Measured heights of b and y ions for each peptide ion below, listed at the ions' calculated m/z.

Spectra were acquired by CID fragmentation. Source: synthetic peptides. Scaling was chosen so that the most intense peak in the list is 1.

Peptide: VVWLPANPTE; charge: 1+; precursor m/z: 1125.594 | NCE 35
(628.294) 1.000 y(6)
(780.440) 0.510 b(7)
(741.378) 0.290 y(7)
(927.457) 0.210 y(8)
(498.307) 0.090 b(4)
(460.204) 0.060 y(4)
(978.541) 0.060 b(9)
(385.223) 0.040 b(3)
(595.360) 0.040 b(5)
(666.397) 0.040 b(6)
(346.161) 0.030 y(3)
(877.493) 0.020 b(8)

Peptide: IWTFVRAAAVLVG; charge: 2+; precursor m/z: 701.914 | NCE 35
(664.398) 1.000 b(12)²⁺
(614.864) 0.930 b(11)²⁺
(1115.636) 0.300 b(10)
(558.322) 0.220 b(10)²⁺
(645.372) 0.180 y(12)²⁺
(945.531) 0.100 b(8)
(1228.720) 0.090 b(11)
(1016.568) 0.080 b(9)
(288.192) 0.060 y(3)
(600.372) 0.040 y(7)
(458.297) 0.030 y(5)
(387.260) 0.020 y(4)
(501.808) 0.020 y(10)²⁺
(803.456) 0.020 b(6)
(1103.657) 0.020 y(11)
(1289.736) 0.020 y(12)
(508.787) 0.010 b(9)²⁺
(647.355) 0.010 b(5)
(756.473) 0.010 y(8)

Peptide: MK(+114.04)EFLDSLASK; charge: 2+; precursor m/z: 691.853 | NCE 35
(1009.520) 1.000 y(9)
(880.477) 0.460 y(8)
(505.298) 0.300 y(5)
(503.228) 0.290 b(3)
(620.325) 0.280 y(6)
(626.333) 0.280 y(10)²⁺
(374.186) 0.230 b(2)
(733.409) 0.230 y(7)
(234.145) 0.160 y(2)
(878.408) 0.140 b(6)
(650.297) 0.130 b(4)
(763.381) 0.120 b(5)
(1149.561) 0.120 b(9)
(1078.524) 0.090 b(8)
(253.153) 0.080 y(5)²⁺
(305.182) 0.070 y(3)
(418.266) 0.060 y(4)
(1236.593) 0.050 b(10)
(382.194) 0.040 b(5)²⁺
(618.800) 0.030 b(10)²⁺
(965.440) 0.030 b(7)
(1251.658) 0.030 y(10)
(440.742) 0.020 y(8)²⁺
(575.284) 0.020 b(9)²⁺
(439.707) 0.010 b(6)²⁺
(483.223) 0.010 b(7)²⁺